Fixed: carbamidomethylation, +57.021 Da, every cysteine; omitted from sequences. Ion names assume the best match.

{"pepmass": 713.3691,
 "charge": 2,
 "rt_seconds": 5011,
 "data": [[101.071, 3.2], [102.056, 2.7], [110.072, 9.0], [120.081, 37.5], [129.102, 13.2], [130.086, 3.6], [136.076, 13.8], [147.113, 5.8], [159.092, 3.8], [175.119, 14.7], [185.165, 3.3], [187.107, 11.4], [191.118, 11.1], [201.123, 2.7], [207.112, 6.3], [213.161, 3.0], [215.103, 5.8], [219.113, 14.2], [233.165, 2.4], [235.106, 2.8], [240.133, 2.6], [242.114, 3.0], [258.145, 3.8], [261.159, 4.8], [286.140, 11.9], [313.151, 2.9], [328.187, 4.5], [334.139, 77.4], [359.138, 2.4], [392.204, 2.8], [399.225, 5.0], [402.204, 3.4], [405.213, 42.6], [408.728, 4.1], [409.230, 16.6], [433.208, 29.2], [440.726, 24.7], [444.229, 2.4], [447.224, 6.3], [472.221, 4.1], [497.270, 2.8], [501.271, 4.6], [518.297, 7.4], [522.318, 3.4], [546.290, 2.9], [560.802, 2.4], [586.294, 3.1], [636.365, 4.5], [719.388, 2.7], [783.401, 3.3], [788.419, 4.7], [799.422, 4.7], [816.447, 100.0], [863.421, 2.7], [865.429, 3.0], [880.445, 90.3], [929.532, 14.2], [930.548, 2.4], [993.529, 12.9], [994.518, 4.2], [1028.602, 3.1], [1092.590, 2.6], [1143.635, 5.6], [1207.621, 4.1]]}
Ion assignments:
mz,ion
175.119,y1
409.230,y3
522.318,y4
636.365,y5
783.401,y6
392.204,y6++
880.445,y7
440.726,y7++
993.529,y8
497.270,y8++
1092.590,y9
1207.621,y10
219.113,b2
334.139,b3
433.208,b4
546.290,b5
816.447,y7-CH4SO
863.421,y7-NH3
408.728,y7-CH4SO++
929.532,y8-CH4SO
1028.602,y9-CH4SO
191.118,a2
405.213,a4
518.297,a5
185.165,internal VI-CO
187.107,internal DV-CO
213.161,internal VI
215.103,internal DV
286.140,internal ADV
328.187,internal DVI
359.138,internal PM[Oxidation]N
399.225,internal ADVI
472.221,internal IPM[Oxidation]N
110.072,immonium H
120.081,immonium F
Sequence: FADVIPM[Oxidation]NLPHR
How sure: firm, 99%
Modified residues: oxidation on M7
Formula: C64H100N18O17S
Calculated monoisotopic mass: 1424.7235 Da
Precursor mass error: +0.1 ppm
Bond coverage: 9 of 11
From protein: Cytochrome P450 2F2 (Cyp2f2, P33267)
Position in protein: 359-370
Species: Mus musculus
Neutral mass: 1424.724 Da

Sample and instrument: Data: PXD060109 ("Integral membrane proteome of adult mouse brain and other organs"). Material from Mus musculus was analysed. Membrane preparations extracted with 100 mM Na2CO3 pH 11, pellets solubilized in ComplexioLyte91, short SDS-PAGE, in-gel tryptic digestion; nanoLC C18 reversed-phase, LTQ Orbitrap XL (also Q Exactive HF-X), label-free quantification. Sample details: genotype: wild type; material: lung; extract: integral membrane fraction (carbonate-extracted); time: adult. The digesting enzyme was trypsin.